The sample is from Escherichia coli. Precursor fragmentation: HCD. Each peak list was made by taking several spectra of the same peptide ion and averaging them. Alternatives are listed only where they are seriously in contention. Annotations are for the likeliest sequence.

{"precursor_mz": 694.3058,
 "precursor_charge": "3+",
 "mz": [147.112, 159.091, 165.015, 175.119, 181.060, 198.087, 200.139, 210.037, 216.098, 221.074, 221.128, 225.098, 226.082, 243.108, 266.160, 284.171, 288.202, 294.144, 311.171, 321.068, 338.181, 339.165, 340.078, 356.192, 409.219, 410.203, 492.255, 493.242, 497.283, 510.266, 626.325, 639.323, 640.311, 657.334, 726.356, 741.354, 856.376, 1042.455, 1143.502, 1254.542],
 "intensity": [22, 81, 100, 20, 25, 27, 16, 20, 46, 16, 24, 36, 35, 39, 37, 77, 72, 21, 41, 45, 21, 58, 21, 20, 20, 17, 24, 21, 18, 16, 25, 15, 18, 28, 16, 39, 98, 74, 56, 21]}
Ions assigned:
- y1, 147.112
- y2, 284.171
- y4, 497.283
- y5, 626.325
- y6, 741.354
- y7, 856.376
- y8, 1042.455
- y9, 1143.502
- b2, 243.108
- b3, 356.192
- y2-H2O, 266.160
- y10-NH3, 1254.542
- b2-H2O, 225.098
- b2-NH3, 226.082
- b3-H2O, 338.181
- b3-NH3, 339.165
- b4-H2O, 409.219
- b4-NH3, 410.203
- b5-H2O, 510.266
- b6-H2O, 657.334
- immonium W, 159.091
Proposed sequence: QNLATFC[+31.9898]QTWDDENVHK
Confidence in the match: 99%
Chemical formula: C88H129N25O32S | Explained intensity: 59%